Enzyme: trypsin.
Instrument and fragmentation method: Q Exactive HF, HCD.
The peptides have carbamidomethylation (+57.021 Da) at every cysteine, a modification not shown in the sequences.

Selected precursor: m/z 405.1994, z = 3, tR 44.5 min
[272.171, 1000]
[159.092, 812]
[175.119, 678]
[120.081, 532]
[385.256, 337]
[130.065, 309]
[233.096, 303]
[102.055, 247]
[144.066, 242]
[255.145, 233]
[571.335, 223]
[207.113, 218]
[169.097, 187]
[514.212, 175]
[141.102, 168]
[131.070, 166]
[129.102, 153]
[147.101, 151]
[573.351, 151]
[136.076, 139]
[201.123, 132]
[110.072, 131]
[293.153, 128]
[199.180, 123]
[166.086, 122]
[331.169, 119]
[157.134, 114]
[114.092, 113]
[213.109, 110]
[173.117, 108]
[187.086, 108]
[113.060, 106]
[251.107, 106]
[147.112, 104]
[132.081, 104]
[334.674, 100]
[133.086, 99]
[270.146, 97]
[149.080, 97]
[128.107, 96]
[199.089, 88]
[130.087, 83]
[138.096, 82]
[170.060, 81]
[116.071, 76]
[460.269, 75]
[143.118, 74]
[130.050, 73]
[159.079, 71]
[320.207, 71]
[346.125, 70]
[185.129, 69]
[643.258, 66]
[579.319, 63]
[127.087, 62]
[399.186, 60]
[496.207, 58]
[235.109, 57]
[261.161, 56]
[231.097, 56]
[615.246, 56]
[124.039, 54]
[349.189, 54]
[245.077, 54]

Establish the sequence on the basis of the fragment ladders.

Precursor m/z 405.1994, charge 3+, neutral mass 1212.576 Da.

Take water plus a proton (19.018) as the start and read the y series from the C-terminus:
y1 175.119: +156.101 = R
y2 272.171: +97.052 = P
y3 385.256: +113.085 = L/I
y4 571.335: +186.079 = W
The last y ion falls 642.25 short of MH+, which corresponds to unidentified residues

In the b series, reading runs from the N-terminus and begins at a proton (1.007):
b2 169.097: +168.090 = a mass that would fit A + P
b3 270.146: +101.049 = T
b4 399.186: +129.040 = E
b5 514.212: +115.026 = D
b6 643.258: +129.046 = E

What the steps support is (168.090 Da)TEDEWLPR; they leave the rest open. L is written for L/I.

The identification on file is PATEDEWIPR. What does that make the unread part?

PA weighs 168.090, for the gap of 168.090.
The whole peptide comes to 1212.578 Da, against 1212.576 measured.

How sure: high, 99%
Fragment annotation: y1 at 175.119 | y2 at 272.171 | y3 at 385.256 | y4 at 571.335 | b2 at 169.097 | b3 at 270.146 | b4 at 399.186 | b5 at 514.212 | b6 at 643.258 | y2-NH3 at 255.145 | b5-H2O at 496.207 | a2 at 141.102 | internal TED at 346.125 | immonium E at 102.055 | immonium W at 159.092